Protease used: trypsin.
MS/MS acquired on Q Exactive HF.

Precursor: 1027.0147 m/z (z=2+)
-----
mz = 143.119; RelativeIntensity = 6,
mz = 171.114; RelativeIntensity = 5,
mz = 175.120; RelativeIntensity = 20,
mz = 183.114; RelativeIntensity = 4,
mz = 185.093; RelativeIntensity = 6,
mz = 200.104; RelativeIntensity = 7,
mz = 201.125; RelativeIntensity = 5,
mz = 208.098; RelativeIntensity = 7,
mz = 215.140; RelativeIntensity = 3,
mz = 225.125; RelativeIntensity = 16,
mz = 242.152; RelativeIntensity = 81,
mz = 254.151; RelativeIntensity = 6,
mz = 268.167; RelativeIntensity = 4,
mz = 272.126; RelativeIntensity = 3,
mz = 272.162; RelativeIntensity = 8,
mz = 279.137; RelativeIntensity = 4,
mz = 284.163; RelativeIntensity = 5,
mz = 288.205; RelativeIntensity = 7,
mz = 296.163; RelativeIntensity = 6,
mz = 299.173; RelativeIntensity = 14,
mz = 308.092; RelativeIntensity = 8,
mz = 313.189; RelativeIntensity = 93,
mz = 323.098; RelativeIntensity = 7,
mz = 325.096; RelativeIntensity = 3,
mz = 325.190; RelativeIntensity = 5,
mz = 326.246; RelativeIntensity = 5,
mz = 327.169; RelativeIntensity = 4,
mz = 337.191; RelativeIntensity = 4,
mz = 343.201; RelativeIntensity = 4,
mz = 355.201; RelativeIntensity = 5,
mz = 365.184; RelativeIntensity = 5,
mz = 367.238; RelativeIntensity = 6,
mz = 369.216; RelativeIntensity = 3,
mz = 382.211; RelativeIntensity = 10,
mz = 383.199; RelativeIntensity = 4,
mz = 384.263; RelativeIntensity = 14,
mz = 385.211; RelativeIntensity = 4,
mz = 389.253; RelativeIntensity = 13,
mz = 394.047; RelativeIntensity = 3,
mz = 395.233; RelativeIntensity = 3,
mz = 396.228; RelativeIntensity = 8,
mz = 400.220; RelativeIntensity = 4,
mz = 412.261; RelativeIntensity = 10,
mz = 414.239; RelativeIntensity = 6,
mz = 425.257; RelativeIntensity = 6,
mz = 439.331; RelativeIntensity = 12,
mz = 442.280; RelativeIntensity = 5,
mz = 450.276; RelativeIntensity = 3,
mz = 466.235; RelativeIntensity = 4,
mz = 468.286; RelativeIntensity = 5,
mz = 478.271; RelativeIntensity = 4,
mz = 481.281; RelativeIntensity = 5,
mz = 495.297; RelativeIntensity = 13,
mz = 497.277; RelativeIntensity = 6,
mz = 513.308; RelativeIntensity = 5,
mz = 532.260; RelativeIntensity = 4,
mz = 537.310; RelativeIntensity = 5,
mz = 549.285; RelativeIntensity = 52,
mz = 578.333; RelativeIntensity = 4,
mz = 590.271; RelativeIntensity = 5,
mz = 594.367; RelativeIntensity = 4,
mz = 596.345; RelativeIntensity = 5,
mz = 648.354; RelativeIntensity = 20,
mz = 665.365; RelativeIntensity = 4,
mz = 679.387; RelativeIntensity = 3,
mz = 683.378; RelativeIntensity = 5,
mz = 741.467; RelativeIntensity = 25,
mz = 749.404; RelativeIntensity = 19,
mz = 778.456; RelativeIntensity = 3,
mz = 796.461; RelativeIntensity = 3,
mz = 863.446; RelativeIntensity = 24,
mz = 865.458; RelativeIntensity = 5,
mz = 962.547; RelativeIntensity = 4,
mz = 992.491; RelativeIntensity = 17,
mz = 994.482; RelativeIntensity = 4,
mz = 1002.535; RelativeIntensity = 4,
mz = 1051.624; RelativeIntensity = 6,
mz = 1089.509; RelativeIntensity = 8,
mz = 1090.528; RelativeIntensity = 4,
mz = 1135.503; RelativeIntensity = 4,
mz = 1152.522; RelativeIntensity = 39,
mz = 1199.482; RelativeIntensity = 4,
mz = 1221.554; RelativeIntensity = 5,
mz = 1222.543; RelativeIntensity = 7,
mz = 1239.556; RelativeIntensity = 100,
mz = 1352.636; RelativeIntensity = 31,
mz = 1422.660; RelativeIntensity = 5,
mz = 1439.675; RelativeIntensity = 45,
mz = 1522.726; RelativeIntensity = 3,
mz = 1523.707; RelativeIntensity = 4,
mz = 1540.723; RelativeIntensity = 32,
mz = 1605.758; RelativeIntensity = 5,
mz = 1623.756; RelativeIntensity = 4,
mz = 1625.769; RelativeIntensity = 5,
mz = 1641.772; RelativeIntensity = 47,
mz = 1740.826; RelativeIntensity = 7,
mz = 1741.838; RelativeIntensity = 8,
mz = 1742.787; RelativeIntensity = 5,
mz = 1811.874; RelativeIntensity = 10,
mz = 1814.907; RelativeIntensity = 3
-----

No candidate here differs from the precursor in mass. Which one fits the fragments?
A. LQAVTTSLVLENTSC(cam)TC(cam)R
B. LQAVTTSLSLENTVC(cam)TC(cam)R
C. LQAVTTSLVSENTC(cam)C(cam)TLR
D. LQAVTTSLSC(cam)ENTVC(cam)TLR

Choose D, LQAVTTSLSC(cam)ENTVC(cam)TLR.

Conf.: confident
Peak identities: 1239.56 -> y10 | 313.19 -> b3 | 242.15 -> b2 | 549.29 -> y4 | 1641.77 -> y14 | 1439.68 -> y12 | 1152.52 -> y9 | 1540.72 -> y13 | 1352.64 -> y11 | 863.45 -> y7 | 648.35 -> y5 | 175.12 -> y1 | 749.40 -> y6 | 992.49 -> y8 | 225.13 -> b2-17 | 299.17 -> int QAV | 384.26 -> a4 | 495.30 -> b5-18 | 389.25 -> y3 | 412.26 -> b4 | 1811.87 -> y16 | 272.16 -> int AVT | 1741.84 -> y15 isotope | 288.21 -> y2 | 200.10 -> int QA | 1740.83 -> y15 | 254.15 -> int AVT-18 | 143.12 -> int AV-28 | 296.16 -> b3-17 | 201.13 -> int VT | 596.35 -> b6-18 | 171.11 -> int AV | 683.38 -> b7-18 | 513.31 -> b5 | 1221.55 -> y10-18 | 1135.50 -> y9-17 | 1623.76 -> y14-18 | 400.22 -> int QAVT | 532.26 -> y4-17 | 1523.71 -> y13-17 | 183.11 -> int VT-18 | 395.23 -> b4-17 | 796.46 -> b8-18 | 215.14 -> int TL